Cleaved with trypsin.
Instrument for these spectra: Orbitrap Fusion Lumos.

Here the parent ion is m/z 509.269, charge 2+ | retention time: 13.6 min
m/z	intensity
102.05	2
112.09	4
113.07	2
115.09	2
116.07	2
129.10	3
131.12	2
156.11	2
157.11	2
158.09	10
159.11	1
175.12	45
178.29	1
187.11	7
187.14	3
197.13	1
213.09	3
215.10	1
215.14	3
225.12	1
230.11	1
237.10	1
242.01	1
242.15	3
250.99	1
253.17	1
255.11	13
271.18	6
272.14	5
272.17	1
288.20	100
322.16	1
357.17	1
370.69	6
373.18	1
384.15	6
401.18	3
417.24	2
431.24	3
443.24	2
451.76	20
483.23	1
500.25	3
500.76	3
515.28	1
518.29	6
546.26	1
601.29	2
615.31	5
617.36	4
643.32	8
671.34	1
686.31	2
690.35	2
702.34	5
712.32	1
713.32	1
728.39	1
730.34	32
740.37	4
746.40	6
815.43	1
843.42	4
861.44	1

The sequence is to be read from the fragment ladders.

Precursor neutral mass is 1016.523 Da (m/z 509.269, charge state 2+).

From a start of water plus a proton (19.018), the y ions read from the C-terminal end:
y1 175.12: +156.10 = R
y2 288.20: +113.08 = L/I
y3 417.24: +129.04 = E
y4 518.29: +101.05 = T
y5 617.36: +99.07 = V
y6 746.40: +129.04 = E
MH+ minus the last y ion: 271.13 = maybe D + R; order not shown

Stepping through the b ions from the N-terminus, beginning from a proton (1.007):
b2 272.14: +271.13 = maybe D + R; order not shown
b3 401.18: +129.04 = E
b5 601.29: +200.11 = maybe L/I + S, or T + V; order not shown
b6 730.34: +129.05 = E
b7 843.42: +113.08 = L/I
Final b -> MH+ less water: 156.10 = R

These steps get as far as [gap 271.13]EVTELR, leaving the gaps open. I and L are not distinguished.

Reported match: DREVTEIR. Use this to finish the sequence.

- DR: calculated 271.128, observed 271.13
Its calculated mass is 1016.525 Da, and the precursor gives 1016.523.

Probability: 99%
Peak annotations: 175.12 = y1, 288.20 = y2, 417.24 = y3, 518.29 = y4, 617.36 = y5, 746.40 = y6, 451.76 = y7^2, 272.14 = b2, 401.18 = b3, 601.29 = b5, 730.34 = b6, 843.42 = b7, 157.11 = y1-18, 158.09 = y1-17, 271.18 = y2-17, 728.39 = y6-18, 443.24 = y7-17^2, 255.11 = b2-17, 384.15 = b3-17, 712.32 = b6-18, 373.18 = a3, 702.34 = a6, 815.43 = a7, 500.76 = precursor-17^2, 102.05 = imm. E, 112.09 = imm. R-17